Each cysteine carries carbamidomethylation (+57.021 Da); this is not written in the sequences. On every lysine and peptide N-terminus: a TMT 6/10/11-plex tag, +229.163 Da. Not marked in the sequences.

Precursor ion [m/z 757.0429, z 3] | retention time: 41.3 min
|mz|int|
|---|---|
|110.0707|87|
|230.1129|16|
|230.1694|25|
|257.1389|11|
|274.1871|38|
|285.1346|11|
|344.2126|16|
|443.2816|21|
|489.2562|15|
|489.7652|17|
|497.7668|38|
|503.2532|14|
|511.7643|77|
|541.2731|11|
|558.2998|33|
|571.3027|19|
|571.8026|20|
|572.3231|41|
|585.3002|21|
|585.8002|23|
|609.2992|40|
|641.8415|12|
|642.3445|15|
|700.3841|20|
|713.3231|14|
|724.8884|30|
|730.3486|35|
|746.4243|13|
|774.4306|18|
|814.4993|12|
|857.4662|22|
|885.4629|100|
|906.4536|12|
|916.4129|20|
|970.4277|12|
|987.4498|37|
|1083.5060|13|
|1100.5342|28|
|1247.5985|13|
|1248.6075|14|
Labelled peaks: y2 +PN = 230.1129, y5 +ATR = 558.2998, y7 +GD = 730.3486, y9 +AD = 916.4129, y10 +A = 987.4498, y11 +L = 1100.5342, y12 +F = 1247.5985, b1 +N = 344.2126, b2 +V = 443.2816, b3 +E = 572.3231, b4 +Q = 700.3841, b6 +GQ = 885.4629, b7++ +H = 511.7643, b8++ +F = 585.3002, b9++ +L = 641.8415, y5-NH3 = 541.2731, y7-NH3 = 713.3231, y10-NH3 = 970.4277, y11-NH3 = 1083.5060, b7-NH3++ = 503.2532, a6 = 857.4662, int HF-CO = 257.1389, int HF = 285.1346, H immonium = 110.0707, cleaved tag = 230.1694, b8++ iso1 = 585.8002, b9++ iso1 = 642.3445, y12 iso1 = 1248.6075
Rank 1: NVEQGQHFLAADGDATRPN
Assignment confidence: near certain
Molecular formula: C93[13C]4H150N29[15N]O33
Calculated mass: 2268.1086 Da
Error: -0.8 ppm
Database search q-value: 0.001
Species: Mus musculus
Precursor neutral mass: 2268.107 Da
Peptide ends: one end was not made by the enzyme

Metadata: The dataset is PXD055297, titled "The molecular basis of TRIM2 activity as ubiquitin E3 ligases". The study's record names Homo sapiens and Mus musculus. The sample: method: TMT isobaric labelling, high pH reversed-phase fractionation, nanoLC-MS/MS DDA; fraction: fraction 7. Protein digestion was performed with trypsin. Precursors were fragmented using HCD.